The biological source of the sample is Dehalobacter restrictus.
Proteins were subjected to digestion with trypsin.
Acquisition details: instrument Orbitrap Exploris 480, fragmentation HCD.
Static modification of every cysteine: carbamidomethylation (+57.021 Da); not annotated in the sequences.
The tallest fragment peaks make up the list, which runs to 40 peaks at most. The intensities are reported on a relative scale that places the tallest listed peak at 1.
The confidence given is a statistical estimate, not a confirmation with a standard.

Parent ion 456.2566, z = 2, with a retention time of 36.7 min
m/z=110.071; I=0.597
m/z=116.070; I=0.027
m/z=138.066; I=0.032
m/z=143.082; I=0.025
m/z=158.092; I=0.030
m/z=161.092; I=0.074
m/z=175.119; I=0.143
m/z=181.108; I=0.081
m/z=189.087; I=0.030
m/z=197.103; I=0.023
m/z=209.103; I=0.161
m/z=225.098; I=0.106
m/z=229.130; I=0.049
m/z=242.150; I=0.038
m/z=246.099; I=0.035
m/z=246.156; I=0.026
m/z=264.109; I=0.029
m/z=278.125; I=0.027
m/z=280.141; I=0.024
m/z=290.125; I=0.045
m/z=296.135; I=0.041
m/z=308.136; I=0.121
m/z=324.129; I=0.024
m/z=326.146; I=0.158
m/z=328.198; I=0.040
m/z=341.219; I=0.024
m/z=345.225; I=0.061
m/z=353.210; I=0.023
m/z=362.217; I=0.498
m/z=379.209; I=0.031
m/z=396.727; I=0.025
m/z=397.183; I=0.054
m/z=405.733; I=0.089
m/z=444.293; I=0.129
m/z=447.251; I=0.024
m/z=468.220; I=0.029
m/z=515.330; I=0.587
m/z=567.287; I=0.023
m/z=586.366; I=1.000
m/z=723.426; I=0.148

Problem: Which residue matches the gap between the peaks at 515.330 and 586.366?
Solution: The interval measures 71.036 and matches alanine (A), residue mass 71.037.

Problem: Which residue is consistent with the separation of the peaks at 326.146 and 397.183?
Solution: Peak-to-peak difference 71.037; matches alanine (A), residue mass 71.037.

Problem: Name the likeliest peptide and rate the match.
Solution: TSHAAVVAR, probability 99%

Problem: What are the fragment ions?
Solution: [(110.071, "immonium H"), (143.082, "int(AA)"), (158.092, "y1-NH3"), (161.092, "a2"), (175.119, "y1"), (181.108, "int(HA-CO)"), (189.087, "b2"), (197.103, "int(SH-CO)"), (209.103, "int(HA)"), (225.098, "int(SH)"), (229.130, "y2-NH3"), (242.150, "int(AAV)"), (246.156, "y2"), (278.125, "int(SHA-H2O)"), (280.141, "int(HAA)"), (296.135, "int(SHA)"), (308.136, "b3-H2O"), (326.146, "b3"), (328.198, "y3-NH3"), (341.219, "int(AAVV)"), (345.225, "y3"), (362.217, "y7^2"), (379.209, "int(HAAV)"), (396.727, "y8-H2O^2"), (397.183, "b4"), (405.733, "y8^2"), (444.293, "y4"), (447.251, "p-H2O^2"), (468.220, "b5"), (515.330, "y5"), (567.287, "b6"), (586.366, "y6"), (723.426, "y7")]

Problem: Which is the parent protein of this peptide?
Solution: Pyruvate, phosphate dikinase (GQ588_03370, A0A857DGC1), residues 452 to 460.

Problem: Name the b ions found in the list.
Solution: b2, b3, b4, b5 and b6.

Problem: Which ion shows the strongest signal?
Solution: Assignment for m/z 586.366: y6, i.e. the last 6 residues (AAVVAR), charge 1+.

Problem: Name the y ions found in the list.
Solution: y1, y2, y3, y4, y5, y6, y7 and y8.